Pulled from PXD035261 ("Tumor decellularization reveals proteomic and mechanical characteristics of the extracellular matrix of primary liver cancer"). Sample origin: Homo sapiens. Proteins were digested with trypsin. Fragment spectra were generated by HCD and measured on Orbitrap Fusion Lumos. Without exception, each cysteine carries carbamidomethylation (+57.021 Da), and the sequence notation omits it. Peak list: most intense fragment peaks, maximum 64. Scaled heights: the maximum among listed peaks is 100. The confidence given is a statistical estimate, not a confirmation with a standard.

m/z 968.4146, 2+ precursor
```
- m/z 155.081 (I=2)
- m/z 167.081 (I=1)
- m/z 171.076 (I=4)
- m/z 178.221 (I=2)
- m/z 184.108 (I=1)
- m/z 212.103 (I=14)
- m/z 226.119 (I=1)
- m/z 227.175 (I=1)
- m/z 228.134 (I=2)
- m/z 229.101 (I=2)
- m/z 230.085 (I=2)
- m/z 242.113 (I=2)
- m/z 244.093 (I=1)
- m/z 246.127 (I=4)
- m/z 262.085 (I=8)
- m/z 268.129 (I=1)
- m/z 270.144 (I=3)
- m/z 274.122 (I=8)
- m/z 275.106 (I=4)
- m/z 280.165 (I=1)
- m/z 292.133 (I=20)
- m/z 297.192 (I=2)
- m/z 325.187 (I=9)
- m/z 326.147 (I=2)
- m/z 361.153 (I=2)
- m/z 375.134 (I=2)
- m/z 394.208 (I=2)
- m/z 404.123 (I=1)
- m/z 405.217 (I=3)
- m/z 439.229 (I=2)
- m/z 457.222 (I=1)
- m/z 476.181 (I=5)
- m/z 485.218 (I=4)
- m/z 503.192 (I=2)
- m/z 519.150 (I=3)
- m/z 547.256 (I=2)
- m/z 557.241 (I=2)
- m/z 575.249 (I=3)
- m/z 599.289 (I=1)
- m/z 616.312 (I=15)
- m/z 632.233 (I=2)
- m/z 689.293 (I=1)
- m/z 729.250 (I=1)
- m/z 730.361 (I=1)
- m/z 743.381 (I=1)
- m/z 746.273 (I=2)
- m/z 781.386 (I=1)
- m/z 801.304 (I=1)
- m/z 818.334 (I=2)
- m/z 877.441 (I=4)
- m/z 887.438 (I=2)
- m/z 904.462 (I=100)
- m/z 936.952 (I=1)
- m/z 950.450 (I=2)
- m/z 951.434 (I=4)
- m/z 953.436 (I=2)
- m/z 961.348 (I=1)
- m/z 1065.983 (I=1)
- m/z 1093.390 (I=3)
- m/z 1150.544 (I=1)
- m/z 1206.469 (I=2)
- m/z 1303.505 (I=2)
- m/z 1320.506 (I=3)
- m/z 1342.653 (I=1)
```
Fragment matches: 292.133 (y2), 405.217 (y3), 616.312 (y5), 730.361 (y6), 262.085 (b2), 361.153 (b3), 476.181 (b4), 575.249 (b5), 689.293 (b6), 818.334 (b7), 1093.390 (b9), 1206.469 (b10), 274.122 (y2-H2O), 599.289 (y5-NH3), 557.241 (b5-H2O), 801.304 (b7-NH3), 547.256 (a5), 325.187 (LNP internal), 326.147 (NPN internal), 375.134 (CVD internal), 404.123 (NEC internal), 439.229 (LNPN internal), 485.218 (PNIC internal), 503.192 (VNEC internal), 519.150 (NECD internal)
Shortlist:
  TCVDVNECDLNPNICL 99%
Elemental formula: C77H126N22O30S3; Theoretical neutral mass: 1934.8172 Da; Mass error: -1.3 ppm; Source protein: Fibrillin-1 (FBN1, P35555); Position in protein: 1277-1292; Protein's organism: Homo sapiens; Termini: one end was not made by the enzyme